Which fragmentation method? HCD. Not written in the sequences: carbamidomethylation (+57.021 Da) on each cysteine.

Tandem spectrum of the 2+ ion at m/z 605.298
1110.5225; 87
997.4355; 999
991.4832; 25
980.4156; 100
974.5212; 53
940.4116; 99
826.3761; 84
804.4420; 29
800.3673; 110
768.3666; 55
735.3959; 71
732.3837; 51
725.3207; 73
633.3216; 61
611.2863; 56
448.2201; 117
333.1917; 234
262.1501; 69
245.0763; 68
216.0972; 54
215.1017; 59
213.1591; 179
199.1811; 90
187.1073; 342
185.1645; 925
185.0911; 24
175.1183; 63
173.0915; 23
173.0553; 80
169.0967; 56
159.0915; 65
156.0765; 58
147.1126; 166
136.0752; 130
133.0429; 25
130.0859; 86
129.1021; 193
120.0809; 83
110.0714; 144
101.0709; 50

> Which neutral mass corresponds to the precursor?
Applying (m/z − 1.00728) × 2 yields 1208.581 Da.

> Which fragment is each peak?
997.4355  y8
185.1645  a2
333.1917  y2
129.1021  y1-H2O
213.1591  b2
147.1126  y1
136.0752  Imm-Y
448.2201  y3
980.4156  y8-NH3
940.4116  y7
1110.5225  y9
130.0859  y1-NH3
826.3761  y6
725.3207  y5
159.0915  Imm-W
611.2863  y4
216.0972  int(NT)

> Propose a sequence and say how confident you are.
VIGNTNYDWK - 99%

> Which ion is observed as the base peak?
Ion: y8. m/z: 997.4355. Corresponds to the last 8 residues (GNTNYDWK), charge 1+.

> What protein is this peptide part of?
Probable E3 ubiquitin-protein ligase HERC4 (HERC4, Q5GLZ8), residues 941 to 950.

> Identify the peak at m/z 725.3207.
What appears at m/z 725.3207 is y5, namely the last 5 residues (NYDWK), charge 1+.

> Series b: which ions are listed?
b2.